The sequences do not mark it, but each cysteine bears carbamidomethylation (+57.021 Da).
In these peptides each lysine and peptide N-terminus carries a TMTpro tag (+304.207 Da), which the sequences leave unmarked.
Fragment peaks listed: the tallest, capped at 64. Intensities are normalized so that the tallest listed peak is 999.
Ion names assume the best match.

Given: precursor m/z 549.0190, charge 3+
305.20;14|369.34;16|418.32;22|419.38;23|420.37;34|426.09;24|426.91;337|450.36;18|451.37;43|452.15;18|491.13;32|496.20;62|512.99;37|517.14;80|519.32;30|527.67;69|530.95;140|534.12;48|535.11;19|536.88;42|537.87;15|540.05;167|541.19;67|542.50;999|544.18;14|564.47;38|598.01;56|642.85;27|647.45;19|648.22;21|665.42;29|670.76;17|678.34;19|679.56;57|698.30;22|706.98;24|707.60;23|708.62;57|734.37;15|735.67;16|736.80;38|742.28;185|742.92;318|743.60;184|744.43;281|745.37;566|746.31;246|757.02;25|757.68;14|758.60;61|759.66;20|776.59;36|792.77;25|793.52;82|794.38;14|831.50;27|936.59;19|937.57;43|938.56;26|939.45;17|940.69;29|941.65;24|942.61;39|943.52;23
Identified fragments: [(451.37, "y1 +K"), (564.47, "y2 +I"), (665.42, "y3 +T"), (598.01, "b6++")]
Proposed peptide: KGGETIK
Reliability: moderate, 80%
Lower-ranked matches: KGGETLK (very low, 5%)

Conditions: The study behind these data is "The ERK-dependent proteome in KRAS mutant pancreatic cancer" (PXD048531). Species sampled: Homo sapiens. Enzyme used for proteolysis: trypsin. Measured on Orbitrap Fusion Lumos (CID). Expect fragment mass errors of up to 0.5 m/z.